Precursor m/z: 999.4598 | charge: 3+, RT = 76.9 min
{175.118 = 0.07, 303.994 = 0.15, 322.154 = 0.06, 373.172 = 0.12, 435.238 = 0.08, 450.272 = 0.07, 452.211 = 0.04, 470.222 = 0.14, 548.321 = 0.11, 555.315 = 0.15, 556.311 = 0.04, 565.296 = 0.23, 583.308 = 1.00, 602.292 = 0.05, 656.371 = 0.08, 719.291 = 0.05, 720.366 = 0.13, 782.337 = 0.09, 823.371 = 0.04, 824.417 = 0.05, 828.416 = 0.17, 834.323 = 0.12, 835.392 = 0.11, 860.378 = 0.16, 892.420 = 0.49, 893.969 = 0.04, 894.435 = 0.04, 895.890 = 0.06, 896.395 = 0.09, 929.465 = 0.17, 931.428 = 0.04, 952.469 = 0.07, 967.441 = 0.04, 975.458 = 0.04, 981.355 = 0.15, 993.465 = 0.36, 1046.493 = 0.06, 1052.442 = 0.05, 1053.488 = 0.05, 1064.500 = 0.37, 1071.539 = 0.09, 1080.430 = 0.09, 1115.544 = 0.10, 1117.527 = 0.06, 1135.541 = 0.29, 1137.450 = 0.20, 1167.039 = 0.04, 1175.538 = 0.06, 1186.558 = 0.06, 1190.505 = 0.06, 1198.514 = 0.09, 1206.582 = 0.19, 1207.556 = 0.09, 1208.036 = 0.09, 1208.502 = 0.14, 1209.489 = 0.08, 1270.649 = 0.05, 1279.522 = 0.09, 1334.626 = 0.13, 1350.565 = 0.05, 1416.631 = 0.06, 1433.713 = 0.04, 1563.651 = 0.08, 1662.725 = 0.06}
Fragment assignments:
  175.118 y1
  322.154 y2
  435.238 y3
  548.321 y4
  720.366 y6
  835.392 y7
  892.420 y8
  993.465 y9
  1064.500 y10
  1135.541 y11
  1206.582 y12
  1334.626 y14
  1433.713 y15
  1207.556 y25^2
  373.172 b4
  470.222 b5
  583.308 b6
  824.417 b9
  952.469 b11
  1115.544 b12
  1186.558 b13
  1416.631 b15
  1563.651 b16
  1662.725 b17
  656.371 y6-CH4SO
  828.416 y8-CH4SO
  929.465 y9-CH4SO
  975.458 y9-H2O
  1046.493 y10-H2O
  1071.539 y11-CH4SO
  1117.527 y11-H2O
  1175.538 y25-CH4SO^2
  1198.514 y25-H2O^2
  452.211 b5-H2O
  565.296 b6-H2O
  555.315 a6
Matches:
- IGDSPIPGSGAYADDM(+15.99)VGAAAATGDGDILM(+15.99)R [very strong, 99%]
Formula: C124H198N34O48S2
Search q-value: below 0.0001
Protein match: N(4)-(Beta-N-acetylglucosaminyl)-L-asparaginase (AGA, F1MGY9)
Taxon: Bos taurus
Measured neutral mass: 2995.358 Da
Residues whose order the peaks leave open: I1-S4, P7-S9, G10-A11, G18-A19, G26-D27

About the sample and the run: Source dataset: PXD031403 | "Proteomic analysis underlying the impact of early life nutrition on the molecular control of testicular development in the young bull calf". Species of origin: Bos taurus. The sample: material: testes parenchyma. The sample was digested using trypsin. These are HCD spectra acquired on Q Exactive.